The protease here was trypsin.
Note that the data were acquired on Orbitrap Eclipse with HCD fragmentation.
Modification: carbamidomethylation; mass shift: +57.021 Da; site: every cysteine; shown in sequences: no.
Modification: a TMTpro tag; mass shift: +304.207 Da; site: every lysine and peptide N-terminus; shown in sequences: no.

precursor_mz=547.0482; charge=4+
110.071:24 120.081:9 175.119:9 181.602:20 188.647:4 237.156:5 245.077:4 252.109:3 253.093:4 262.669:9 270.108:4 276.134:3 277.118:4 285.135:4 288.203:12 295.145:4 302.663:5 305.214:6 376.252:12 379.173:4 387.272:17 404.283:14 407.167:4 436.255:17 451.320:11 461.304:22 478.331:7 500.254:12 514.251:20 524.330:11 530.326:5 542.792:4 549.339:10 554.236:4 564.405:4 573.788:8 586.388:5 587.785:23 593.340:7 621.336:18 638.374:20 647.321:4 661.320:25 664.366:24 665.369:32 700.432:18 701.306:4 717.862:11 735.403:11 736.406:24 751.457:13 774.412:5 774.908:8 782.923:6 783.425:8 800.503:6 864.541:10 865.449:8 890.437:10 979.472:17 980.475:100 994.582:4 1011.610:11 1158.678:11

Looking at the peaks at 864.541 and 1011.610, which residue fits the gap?
A difference of 147.069 is observed; it matches phenylalanine (F), residue mass 147.068.

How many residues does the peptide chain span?
The peptide has 16 residues.

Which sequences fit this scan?
VGCPGDHFFLLNHVLR (very high, 99%)

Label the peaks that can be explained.
661.320,b9(2+)
110.071,imm H
587.785,b8(2+)
461.304,b2
514.251,b7(2+)
638.374,y5
621.336,b3
387.272,y3
404.283,b1
751.457,y6
288.203,y2
1011.610,y8
524.330,y4
717.862,b10(2+)
1158.678,y9
864.541,y7
890.437,b6
262.669,y4(2+)
175.119,y1
120.081,imm F
783.425,y13(2+) M+1
593.340,a3
305.214,cleaved tag
782.923,y13(2+)
542.792,precursor-NH3(4+)
270.108,internal-PGD
407.167,internal-PGDH
285.135,internal-HF
295.145,internal-FF
554.236,internal-PGDHF
701.306,internal-PGDHFF
994.582,y8-NH3
253.093,internal-DH
252.109,internal-NH

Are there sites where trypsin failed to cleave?
No site was missed.

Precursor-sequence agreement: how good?
The mass error is +2.3 ppm, as the calculated m/z is 547.0470.

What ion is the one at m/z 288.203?
At m/z 288.203: y2, corresponding to the last 2 residues (LR), charge 1+.

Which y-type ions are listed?
y1, y2, y3, y4, y5, y6, y7, y8, y9 and y13.